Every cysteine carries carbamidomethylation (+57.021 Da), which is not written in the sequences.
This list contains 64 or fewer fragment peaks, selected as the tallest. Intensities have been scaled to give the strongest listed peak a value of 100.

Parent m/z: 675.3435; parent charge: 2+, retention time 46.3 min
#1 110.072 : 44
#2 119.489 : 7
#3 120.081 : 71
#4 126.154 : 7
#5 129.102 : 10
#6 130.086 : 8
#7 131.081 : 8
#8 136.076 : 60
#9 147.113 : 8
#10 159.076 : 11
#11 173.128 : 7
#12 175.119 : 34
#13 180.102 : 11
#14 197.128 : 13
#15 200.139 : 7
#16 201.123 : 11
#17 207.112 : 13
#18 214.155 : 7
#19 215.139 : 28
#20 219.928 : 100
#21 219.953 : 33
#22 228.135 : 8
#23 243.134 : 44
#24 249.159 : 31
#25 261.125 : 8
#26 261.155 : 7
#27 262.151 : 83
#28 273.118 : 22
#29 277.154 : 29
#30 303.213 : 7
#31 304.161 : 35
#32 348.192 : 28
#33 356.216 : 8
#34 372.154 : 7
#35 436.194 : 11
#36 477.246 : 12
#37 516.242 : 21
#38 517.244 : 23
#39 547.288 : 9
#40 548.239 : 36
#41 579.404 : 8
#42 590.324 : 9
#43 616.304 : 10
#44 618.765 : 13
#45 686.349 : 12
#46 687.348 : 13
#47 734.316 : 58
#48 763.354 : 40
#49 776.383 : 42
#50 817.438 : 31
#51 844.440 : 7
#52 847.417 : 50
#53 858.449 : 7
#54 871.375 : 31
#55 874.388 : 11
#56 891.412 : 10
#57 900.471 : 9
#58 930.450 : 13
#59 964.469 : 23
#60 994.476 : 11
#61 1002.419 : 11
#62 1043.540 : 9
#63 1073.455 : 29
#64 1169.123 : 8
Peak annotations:
ion	m/z
y2	262.151
y8	847.417
b2	243.134
y7	776.383
y1	175.119
a2	215.139
y4	477.246
y9	994.476
y5	590.324
b3	356.216
ID: IEIM[Oxidation]AGEISQSR
Est. probability: 0.99
Next best: -
PTMs: oxidation on M4
Molecular formula: C55H96N16O21S
Calculated monoisotopic mass: 1348.6657 Da
Share of listed intensity explained: 23%
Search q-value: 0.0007
Source protein: LD34147p (Dmel\CG5080, Q7K3E2)
Organism: Drosophila melanogaster
Neutral mass: 1348.672 Da
Order not fixed by the main ion series: I1-E2, G6-E7, S9-Q10
Likely also present: IYAMHWGNDSR, charge 2, m/z 675.31; its peaks: b2 277.154, b3 348.192, y5 548.239, y6 734.316, y7 871.375, y8 1002.419, y9 1073.455

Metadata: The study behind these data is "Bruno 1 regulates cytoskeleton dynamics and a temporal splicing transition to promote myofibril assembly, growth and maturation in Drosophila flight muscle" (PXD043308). The sample was obtained from Drosophila melanogaster. Protease used: trypsin. Fragment spectra were generated by HCD and measured on Q Exactive HF.